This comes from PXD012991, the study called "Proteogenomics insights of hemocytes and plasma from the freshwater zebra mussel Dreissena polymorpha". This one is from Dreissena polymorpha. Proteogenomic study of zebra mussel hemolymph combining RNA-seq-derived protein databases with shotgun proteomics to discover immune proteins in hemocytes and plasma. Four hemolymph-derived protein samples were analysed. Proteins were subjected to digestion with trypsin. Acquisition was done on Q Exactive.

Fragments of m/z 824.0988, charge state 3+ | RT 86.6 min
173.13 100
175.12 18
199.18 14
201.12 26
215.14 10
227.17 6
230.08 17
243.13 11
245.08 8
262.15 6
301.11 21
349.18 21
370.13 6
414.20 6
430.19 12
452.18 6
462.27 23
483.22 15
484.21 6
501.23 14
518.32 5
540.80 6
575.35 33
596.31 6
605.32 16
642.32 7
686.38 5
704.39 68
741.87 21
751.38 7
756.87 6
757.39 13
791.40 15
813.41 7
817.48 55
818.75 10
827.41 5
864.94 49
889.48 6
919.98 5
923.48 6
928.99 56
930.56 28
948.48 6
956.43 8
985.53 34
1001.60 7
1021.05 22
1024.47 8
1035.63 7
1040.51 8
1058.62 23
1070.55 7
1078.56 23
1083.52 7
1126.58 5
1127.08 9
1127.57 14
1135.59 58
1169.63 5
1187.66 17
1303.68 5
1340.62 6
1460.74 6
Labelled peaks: y1 at 175.12 | y2 at 262.15 | y3 at 349.18 | y4 at 462.27 | y5 at 575.35 | y6 at 704.39 | y7 at 817.48 | y8 at 930.56 | y9 at 1001.60 | y10 at 1058.62 | y11 at 1187.66 | y14(2+) at 741.87 | y15(2+) at 791.40 | y16(2+) at 864.94 | y17(2+) at 928.99 | y18(2+) at 985.53 | y19(2+) at 1021.05 | y20(2+) at 1078.56 | y21(2+) at 1135.59 | b2 at 201.12 | b4 at 430.19 | b5 at 501.23 | b8 at 889.48 | b12(2+) at 642.32 | b16(2+) at 827.41 | b18(2+) at 948.48 | y6-H2O at 686.38 | y17-H2O(2+) at 919.98 | y21-H2O(2+) at 1126.58 | y21-NH3(2+) at 1127.08 | b5-H2O at 483.22 | b5-NH3 at 484.21 | a2 at 173.13 | internal-LI-CO at 199.18 | internal-IE-CO at 215.14 | internal-LI at 227.17 | internal-ND at 230.08 | internal-IE at 243.13 | internal-NDA at 301.11 | internal-INDA at 414.20
Putative peptide: SINDAIKFVGTDEGALIEILSSR with a sodium ion in place of a proton (+21.982 Da); the site is not settled
Certainty: 0.90